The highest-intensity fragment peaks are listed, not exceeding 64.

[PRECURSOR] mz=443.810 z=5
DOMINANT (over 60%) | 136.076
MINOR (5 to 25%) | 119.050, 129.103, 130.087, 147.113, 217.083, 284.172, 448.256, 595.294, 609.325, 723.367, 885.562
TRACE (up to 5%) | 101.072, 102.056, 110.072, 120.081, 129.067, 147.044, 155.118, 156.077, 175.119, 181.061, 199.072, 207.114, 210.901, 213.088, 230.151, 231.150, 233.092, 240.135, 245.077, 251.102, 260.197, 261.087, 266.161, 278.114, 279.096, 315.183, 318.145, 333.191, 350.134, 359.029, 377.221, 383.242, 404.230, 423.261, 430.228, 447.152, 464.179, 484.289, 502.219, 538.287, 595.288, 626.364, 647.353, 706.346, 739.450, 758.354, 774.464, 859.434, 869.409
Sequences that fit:
- KTFAYDEDEKEPDYTVHK, near certain, 99%
Formula: C99H143N23O35
Intensity explained: 63%
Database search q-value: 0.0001
Protein's organism: Bacillus subtilis
Assignments: 147.113 (y1), 284.172 (y2), 383.242 (y3), 484.289 (y4), 647.353 (y5), 859.434 (y7), 230.151 (b2), 377.221 (b3), 448.256 (b4), 129.103 (y1-H2O), 130.087 (y1-NH3), 266.161 (y2-H2O), 213.088 (PD internal), 217.083 (DE-CO internal), 245.077 (DE internal), 350.134 (AYD internal), 502.219 (EDEK internal), 102.056 (immonium E), 110.072 (immonium H), 120.081 (immonium F), 136.076 (immonium Y)

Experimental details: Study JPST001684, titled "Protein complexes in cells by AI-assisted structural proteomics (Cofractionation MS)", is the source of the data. The sample is from Bacillus subtilis subsp. subtilis str. 168. Sample conditions: strain: 168. Proteins were digested with trypsin. The instrument was Q Exactive.